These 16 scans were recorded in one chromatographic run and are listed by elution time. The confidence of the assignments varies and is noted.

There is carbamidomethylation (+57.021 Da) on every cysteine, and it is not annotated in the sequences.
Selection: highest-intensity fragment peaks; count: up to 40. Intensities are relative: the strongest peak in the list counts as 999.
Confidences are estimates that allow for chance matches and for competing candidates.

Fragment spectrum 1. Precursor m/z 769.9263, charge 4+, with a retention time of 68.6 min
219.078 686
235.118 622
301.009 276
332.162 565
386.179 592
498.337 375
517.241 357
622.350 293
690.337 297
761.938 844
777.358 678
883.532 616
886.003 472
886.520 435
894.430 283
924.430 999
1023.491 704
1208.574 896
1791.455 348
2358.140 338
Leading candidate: LAVPHSSGISLDQPPKSEVLHSNALPLIR picked at isotope +1
Conf.: 60%
Other possibilities: other (prob. 40%)
Matched peaks: 498.337 = y4 | 883.532 = y8 | 886.003 = y16^2

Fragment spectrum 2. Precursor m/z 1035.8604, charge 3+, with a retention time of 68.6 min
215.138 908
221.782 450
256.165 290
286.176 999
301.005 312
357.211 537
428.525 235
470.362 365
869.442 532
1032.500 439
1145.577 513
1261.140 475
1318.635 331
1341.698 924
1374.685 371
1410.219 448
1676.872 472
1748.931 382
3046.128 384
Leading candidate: TLAALDTYQATHAAPTHPVLYGMLQAHGR picked at isotope +1
Conf.: 90%
Other possibilities: n/a
Matched peaks: 869.442 = y8 | 1032.500 = y9 | 1145.577 = y10 | 1341.698 = y12 | 1676.872 = y15 | 1374.685 = y25^2 | 1410.219 = y26^2 | 215.138 = b2 | 286.176 = b3 | 357.211 = b4 | 256.165 = int LAA

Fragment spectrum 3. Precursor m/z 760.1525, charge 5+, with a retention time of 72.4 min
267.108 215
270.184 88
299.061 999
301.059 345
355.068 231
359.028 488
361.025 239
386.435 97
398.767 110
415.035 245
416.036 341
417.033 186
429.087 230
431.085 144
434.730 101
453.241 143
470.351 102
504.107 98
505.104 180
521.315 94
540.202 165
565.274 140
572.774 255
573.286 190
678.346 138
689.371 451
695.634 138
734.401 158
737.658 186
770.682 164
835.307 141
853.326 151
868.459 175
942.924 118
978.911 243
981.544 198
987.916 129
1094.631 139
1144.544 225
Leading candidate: HEEGSPESWQATHGPWSAHVVMPLPMTHVADVM[Oxidation]K picked at isotope +2
Conf.: 55%
Other possibilities: other (prob. 45%)
Matched peaks: 678.346 = y6 | 1144.544 = y10 | 572.774 = y10^2 | 267.108 = b2 | 540.202 = b5 | 853.326 = b8 | 987.916 = b18^2 | 737.658 = b20^3 | 770.682 = b21^3 | 978.911 = b18-H2O^2

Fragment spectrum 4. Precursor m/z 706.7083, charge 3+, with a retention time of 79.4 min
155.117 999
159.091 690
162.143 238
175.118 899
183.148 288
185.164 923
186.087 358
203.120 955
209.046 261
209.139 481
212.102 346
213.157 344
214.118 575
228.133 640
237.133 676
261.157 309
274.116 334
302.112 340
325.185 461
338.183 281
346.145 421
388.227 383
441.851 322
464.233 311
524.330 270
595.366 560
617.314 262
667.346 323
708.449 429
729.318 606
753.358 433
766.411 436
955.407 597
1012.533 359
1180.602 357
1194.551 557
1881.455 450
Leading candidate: HVFETDPELGANVLAVLHR picked at isotope +1
Conf.: 90%
Other possibilities: n/a
Matched peaks: 175.118 = y1 | 524.330 = y4 | 595.366 = y5 | 708.449 = y6 | 237.133 = b2 | 729.318 = b6 | 955.407 = b8 | 753.358 = b14-NH3^2 | 209.139 = a2

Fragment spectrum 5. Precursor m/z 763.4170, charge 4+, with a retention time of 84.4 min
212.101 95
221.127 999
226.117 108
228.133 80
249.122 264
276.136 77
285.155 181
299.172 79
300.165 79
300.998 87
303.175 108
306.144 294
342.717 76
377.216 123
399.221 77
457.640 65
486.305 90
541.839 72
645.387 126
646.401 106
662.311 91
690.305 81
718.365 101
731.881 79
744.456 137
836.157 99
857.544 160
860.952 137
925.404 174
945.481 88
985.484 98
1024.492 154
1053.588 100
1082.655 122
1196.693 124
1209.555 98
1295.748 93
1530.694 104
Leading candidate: TFGVQATEIKVEWGHAVNPQLVADALKK picked at isotope +1
Conf.: 90%
Other possibilities: n/a
Matched peaks: 645.387 = y6 | 744.456 = y7 | 857.544 = y8 | 1082.655 = y10 | 541.839 = y10^2 | 1196.693 = y11 | 1295.748 = y12 | 249.122 = b2 | 306.144 = b3 | 221.127 = a2 | 212.101 = int NP | 226.117 = int PQ | 228.133 = int VQ | 285.155 = int GVQ | 299.172 = int VQA | 399.221 = int LVAD

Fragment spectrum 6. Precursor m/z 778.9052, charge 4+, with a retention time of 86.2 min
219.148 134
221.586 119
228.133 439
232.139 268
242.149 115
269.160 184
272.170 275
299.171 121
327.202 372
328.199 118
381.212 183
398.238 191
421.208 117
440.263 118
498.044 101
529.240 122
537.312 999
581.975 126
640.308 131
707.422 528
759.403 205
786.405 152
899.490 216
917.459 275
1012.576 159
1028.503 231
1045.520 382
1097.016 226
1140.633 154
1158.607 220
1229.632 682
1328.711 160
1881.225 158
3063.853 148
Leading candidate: VFQGEREMANDNKLLGQFDLVGIPPAPR picked at isotope +1
Conf.: 60%
Other possibilities: other (prob. 40%)
Matched peaks: 272.170 = y2 | 440.263 = y4 | 537.312 = y5 | 269.160 = y5^2 | 707.422 = y7 | 1097.016 = b19^2 | 219.148 = a2 | 299.171 = int LGQ

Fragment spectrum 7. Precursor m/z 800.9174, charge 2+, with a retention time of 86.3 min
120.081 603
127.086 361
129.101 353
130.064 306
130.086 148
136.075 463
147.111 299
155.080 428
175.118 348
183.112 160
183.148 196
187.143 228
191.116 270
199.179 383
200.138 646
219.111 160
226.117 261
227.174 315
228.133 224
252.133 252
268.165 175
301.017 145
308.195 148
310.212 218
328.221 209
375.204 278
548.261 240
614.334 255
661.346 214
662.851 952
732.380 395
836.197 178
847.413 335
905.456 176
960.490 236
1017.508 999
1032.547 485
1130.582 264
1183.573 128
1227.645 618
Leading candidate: AFGPPLGLDALAAACR picked at isotope +1
Conf.: 99%
Other possibilities: n/a
Matched peaks: 175.118 = y1 | 548.261 = y5 | 661.346 = y6 | 732.380 = y7 | 847.413 = y8 | 960.490 = y9 | 1017.508 = y10 | 1130.582 = y11 | 1227.645 = y12 | 614.334 = y12^2 | 662.851 = y13^2 | 219.111 = b2 | 191.116 = a2 | 127.086 = int GP-CO | 155.080 = int GP | 252.133 = int GPP | 268.165 = int PLG | 308.195 = int PPL | 120.081 = immonium F

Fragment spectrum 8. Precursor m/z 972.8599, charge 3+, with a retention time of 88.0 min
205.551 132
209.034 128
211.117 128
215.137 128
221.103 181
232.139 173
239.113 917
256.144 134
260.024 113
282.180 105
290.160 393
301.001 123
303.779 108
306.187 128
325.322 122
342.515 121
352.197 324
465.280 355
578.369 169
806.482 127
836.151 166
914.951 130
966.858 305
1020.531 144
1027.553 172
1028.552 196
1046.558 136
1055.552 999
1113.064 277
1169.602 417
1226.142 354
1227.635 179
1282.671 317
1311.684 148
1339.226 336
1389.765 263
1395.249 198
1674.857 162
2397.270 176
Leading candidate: HTLLIIDAPIRGWETTAPQQLSLEGR picked at isotope +1
Conf.: 90%
Other possibilities: n/a
Matched peaks: 232.139 = y2 | 1027.553 = y9 | 914.951 = y16^2 | 1055.552 = y19^2 | 1113.064 = y20^2 | 1169.602 = y21^2 | 1226.142 = y22^2 | 1282.671 = y23^2 | 1339.226 = y24^2 | 1389.765 = y25^2 | 239.113 = b2 | 352.197 = b3 | 465.280 = b4 | 578.369 = b5 | 806.482 = b7 | 1046.558 = y19-H2O^2 | 221.103 = b2-H2O | 211.117 = a2 | 966.858 = precursor-NH3^3 | 215.137 = int TL | 282.180 = int API | 1028.552 = y9 isotope

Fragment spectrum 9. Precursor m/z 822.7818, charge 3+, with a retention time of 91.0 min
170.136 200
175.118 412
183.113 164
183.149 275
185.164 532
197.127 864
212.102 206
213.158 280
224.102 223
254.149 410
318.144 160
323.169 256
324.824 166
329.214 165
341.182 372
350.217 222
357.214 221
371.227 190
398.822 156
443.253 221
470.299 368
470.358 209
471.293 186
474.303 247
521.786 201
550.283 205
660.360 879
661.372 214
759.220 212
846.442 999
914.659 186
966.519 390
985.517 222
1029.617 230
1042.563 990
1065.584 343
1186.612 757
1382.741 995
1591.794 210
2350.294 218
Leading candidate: LVSGLVGEAGTVPVGSPVWGETVVR picked at isotope +1
Conf.: 90%
Other possibilities: n/a
Matched peaks: 175.118 = y1 | 474.303 = y4 | 660.360 = y6 | 846.442 = y7 | 1042.563 = y9 | 521.786 = y9^2 | 1186.612 = y11 | 1382.741 = y13 | 213.158 = b2 | 357.214 = b4 | 470.299 = b5 | 966.519 = b11-H2O | 1065.584 = b12-H2O | 185.164 = a2 | 329.214 = a4 | 197.127 = int VP | 254.149 = int PVG | 341.182 = int PVGS

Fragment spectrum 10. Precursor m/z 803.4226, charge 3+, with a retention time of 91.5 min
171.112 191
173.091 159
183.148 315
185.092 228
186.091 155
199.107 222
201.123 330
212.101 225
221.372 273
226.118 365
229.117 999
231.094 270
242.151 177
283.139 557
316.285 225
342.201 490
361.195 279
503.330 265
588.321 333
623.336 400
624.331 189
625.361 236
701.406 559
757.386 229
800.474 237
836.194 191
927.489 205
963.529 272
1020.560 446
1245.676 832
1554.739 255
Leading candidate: VEIVTTTPSSM[Oxidation]PQGYVIQVWR picked at isotope +1
Conf.: 90%
Other possibilities: n/a
Matched peaks: 361.195 = y2 | 588.321 = y4 | 701.406 = y5 | 800.474 = y6 | 963.529 = y7 | 1020.560 = y8 | 1245.676 = y10 | 623.336 = y10^2 | 229.117 = b2 | 342.201 = b3 | 201.123 = a2 | 171.112 = int TP-CO | 185.092 = int PS | 199.107 = int TP | 226.118 = int PQ | 242.151 = int IQ | 283.139 = int PQG

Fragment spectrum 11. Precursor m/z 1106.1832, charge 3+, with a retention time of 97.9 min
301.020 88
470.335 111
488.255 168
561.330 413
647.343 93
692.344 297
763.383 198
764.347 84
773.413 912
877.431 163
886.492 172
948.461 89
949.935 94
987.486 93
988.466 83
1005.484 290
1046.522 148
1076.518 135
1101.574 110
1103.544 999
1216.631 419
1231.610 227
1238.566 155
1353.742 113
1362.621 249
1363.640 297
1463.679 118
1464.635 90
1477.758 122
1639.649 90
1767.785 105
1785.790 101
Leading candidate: VPLGDGRYEIMMTSGCANFIGCIPDATTLR picked at isotope +1
Conf.: 20%
Other possibilities: VPLGDGRYEIMMTSGCAN[Deamidated]FIGCIPDATTLR (prob. 15%); other (prob. 65%)
Matched peaks (first sequence): 561.330 = y5 | 773.413 = y7 | 886.492 = y8 | 1046.522 = y9 | 1103.544 = y10 | 1216.631 = y11 | 1477.758 = y13 | 987.486 = b9 | 1231.610 = b11 | 1463.679 = b13 | 1767.785 = b16

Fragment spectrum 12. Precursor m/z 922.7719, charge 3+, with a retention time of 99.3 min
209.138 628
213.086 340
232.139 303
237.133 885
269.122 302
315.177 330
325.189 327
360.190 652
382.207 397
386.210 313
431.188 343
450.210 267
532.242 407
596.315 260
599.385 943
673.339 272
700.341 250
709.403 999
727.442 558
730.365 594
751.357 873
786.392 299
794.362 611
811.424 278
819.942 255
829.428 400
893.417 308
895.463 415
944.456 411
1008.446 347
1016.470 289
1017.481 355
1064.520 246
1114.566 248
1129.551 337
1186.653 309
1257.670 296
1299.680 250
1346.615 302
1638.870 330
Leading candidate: HVPVYIPAFTDSEMGLDVGTWAM[Oxidation]GR picked at isotope +1
Conf.: 90%
Other possibilities: n/a
Matched peaks: 232.139 = y2 | 450.210 = y4 | 794.362 = y7 | 893.417 = y8 | 1008.446 = y9 | 237.133 = b2 | 596.315 = b5 | 709.403 = b6 | 315.177 = y3-CH4SO | 386.210 = y4-CH4SO | 673.339 = y6-CH4SO | 829.428 = y8-CH4SO | 944.456 = y9-CH4SO | 209.138 = a2 | 360.190 = int PVY

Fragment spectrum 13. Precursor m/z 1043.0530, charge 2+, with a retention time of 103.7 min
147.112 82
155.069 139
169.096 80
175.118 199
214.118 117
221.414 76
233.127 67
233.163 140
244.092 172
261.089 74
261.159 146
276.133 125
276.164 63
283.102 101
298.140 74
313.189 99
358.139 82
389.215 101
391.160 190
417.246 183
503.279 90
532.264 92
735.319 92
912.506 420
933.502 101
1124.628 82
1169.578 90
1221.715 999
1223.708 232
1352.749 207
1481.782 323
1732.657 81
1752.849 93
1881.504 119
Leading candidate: LFQDVEMPLVPVLADIER picked at isotope +1
Conf.: 99%
Other possibilities: n/a
Matched peaks: 175.118 = y1 | 417.246 = y3 | 532.264 = y4 | 912.506 = y8 | 1221.715 = y11 | 1352.749 = y12 | 261.159 = b2 | 389.215 = b3 | 1481.782 = b13 | 233.163 = a2 | 244.092 = int QD | 261.089 = int EM | 276.133 = int FQ | 358.139 = int EMP | 391.160 = int FQD

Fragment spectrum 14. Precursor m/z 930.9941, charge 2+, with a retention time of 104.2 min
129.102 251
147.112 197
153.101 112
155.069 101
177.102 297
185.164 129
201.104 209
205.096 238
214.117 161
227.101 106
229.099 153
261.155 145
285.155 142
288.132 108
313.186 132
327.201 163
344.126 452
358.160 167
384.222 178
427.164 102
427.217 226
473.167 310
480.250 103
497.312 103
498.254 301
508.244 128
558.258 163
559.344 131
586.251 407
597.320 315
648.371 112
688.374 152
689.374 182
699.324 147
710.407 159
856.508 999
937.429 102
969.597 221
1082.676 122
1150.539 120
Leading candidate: GFTPMDELIPSIEAVIK picked at isotope +1
Conf.: 90%
Other possibilities: n/a
Matched peaks: 147.112 = y1 | 559.344 = y5 | 856.508 = y8 | 969.597 = y9 | 1082.676 = y10 | 205.096 = b2 | 129.102 = y1-H2O | 288.132 = b3-H2O | 177.102 = a2 | 344.126 = int PMD | 358.160 = int DEL | 427.217 = int PSIE | 473.167 = int PMDE | 498.254 = int PSIEA | 586.251 = int PMDEL | 597.320 = int PSIEAV

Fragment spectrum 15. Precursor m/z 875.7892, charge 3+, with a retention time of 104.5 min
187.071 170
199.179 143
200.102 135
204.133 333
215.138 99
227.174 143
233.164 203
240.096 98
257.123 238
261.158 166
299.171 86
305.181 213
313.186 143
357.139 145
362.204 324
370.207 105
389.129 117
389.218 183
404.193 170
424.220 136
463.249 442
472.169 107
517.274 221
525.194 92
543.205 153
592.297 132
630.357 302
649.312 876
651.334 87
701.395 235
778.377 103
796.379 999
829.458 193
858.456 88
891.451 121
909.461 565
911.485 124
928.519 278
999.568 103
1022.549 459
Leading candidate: LFQQIAQVADSDATILLFGETGTGK picked at isotope +2
Conf.: 99%
Other possibilities: n/a
Matched peaks: 204.133 = y2 | 305.181 = y3 | 362.204 = y4 | 463.249 = y5 | 592.297 = y6 | 649.312 = y7 | 796.379 = y8 | 909.461 = y9 | 1022.549 = y10 | 261.158 = b2 | 389.218 = b3 | 517.274 = b4 | 630.357 = b5 | 701.395 = b6 | 829.458 = b7 | 928.519 = b8 | 999.568 = b9 | 778.377 = y8-H2O | 891.451 = y9-H2O | 911.485 = b8-NH3 | 233.164 = a2 | 187.071 = int AD | 199.179 = int IL-CO | 200.102 = int AQ | 215.138 = int TI | 227.174 = int IL | 257.123 = int QQ | 299.171 = int AQV | 313.186 = int QIA | 370.207 = int QQI | 389.129 = int ADSD | 404.193 = int FQQ

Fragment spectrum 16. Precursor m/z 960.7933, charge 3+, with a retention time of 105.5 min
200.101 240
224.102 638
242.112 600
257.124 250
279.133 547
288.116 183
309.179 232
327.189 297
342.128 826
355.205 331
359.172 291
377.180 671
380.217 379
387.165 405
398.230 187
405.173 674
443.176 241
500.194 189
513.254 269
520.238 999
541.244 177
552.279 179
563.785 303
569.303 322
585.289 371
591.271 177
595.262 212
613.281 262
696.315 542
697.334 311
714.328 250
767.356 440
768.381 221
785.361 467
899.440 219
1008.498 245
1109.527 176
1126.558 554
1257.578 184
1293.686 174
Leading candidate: GAAGQAIQAMNLMM[Oxidation]GLPEDTGLTAPGSYP picked at isotope +2
Conf.: 60%
Other possibilities: GAAGQAIQAMNLM[Oxidation]MGLPEDTGLTAPGSYP picked at isotope +2 (prob. 25%)
Matched peaks (first sequence): 279.133 = y2 | 520.238 = y5 | 591.271 = y6 | 200.101 = b3 | 257.124 = b4 | 569.303 = b7 | 899.440 = b10 | 1126.558 = b12 | 405.173 = y4-H2O | 552.279 = b7-NH3 | 1109.527 = b12-NH3 | 224.102 = int PGS-H2O | 242.112 = int PGS | 342.128 = int PED | 359.172 = int MNL | 443.176 = int PEDT | 500.194 = int PEDTG | 613.281 = int PEDTGL

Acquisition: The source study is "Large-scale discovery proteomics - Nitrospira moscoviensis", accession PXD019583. The sample was sourced from Nitrospira moscoviensis. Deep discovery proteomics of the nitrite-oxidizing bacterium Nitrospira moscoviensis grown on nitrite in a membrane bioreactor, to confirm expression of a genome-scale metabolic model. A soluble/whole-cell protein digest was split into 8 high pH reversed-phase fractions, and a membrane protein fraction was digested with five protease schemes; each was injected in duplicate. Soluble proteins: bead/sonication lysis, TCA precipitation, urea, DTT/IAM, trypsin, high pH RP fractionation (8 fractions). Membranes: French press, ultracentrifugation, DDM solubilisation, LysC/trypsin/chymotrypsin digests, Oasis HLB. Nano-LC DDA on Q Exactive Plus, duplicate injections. Conditions of this sample: run type: fraction series; strain: M-1; genome: NZ_CP011801.1; material: cells; medium: NOB mineral salts medium with nitrite; setting: membrane bioreactor, steady state; extract: soluble protein fraction, high pH reversed-phase fractionated; fraction: high pH fraction 7. Proteolysis: trypsin.